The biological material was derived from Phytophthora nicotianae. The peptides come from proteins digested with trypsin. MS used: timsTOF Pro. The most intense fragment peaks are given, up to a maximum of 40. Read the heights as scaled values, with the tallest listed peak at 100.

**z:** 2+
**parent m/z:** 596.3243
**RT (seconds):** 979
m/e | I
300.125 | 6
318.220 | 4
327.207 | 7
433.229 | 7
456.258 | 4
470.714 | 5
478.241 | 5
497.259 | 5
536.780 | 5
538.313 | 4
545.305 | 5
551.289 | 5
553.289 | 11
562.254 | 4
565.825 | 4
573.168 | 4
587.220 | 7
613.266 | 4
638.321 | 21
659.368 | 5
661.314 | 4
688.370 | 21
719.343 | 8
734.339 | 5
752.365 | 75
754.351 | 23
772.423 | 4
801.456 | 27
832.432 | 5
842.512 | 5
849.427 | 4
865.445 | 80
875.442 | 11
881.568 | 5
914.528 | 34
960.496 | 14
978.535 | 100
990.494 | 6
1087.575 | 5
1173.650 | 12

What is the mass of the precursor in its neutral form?
1190.634 Da, the result of (m/z minus 1.00728) times 2.

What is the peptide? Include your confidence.
NVLLNSSM(+15.99)VAK
Probability: 99%

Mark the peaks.
551.289: y5
638.321: y6
752.365: y7
865.445: y8
433.229: y8²⁺
978.535: y9
327.207: b3
875.442: b8
688.370: y7-CH4SO
801.456: y8-CH4SO